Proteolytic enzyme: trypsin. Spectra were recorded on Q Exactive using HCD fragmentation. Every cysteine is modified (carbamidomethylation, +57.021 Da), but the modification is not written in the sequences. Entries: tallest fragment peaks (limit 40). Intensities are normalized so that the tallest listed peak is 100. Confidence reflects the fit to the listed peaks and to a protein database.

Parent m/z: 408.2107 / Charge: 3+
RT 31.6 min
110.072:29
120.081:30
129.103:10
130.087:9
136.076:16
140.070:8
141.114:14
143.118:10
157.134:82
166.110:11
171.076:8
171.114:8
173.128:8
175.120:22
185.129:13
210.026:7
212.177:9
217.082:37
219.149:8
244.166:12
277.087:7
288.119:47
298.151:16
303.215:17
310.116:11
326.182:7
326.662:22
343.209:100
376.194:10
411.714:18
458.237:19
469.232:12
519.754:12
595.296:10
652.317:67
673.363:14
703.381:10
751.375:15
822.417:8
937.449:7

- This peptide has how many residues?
  Number of residues: 12.

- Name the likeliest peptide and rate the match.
  ALTDAVGHDPAR
How sure: 0.99

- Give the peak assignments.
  [(110.07, "imm H"), (143.12, "int(AV-28)"), (157.13, "a(2)"), (171.11, "int(AV)"), (175.12, "y(1)"), (185.13, "b(2)"), (217.08, "int(TD)"), (288.12, "int(TDA)"), (298.15, "y(5)^2"), (310.12, "int(GHD)"), (326.18, "y(3)-17"), (326.66, "y(6)^2"), (343.21, "y(3)"), (376.19, "y(7)^2"), (411.71, "y(8)^2"), (458.24, "y(4)"), (469.23, "y(9)^2"), (519.75, "y(10)^2"), (595.30, "y(5)"), (652.32, "y(6)"), (822.42, "y(8)"), (937.45, "y(9)")]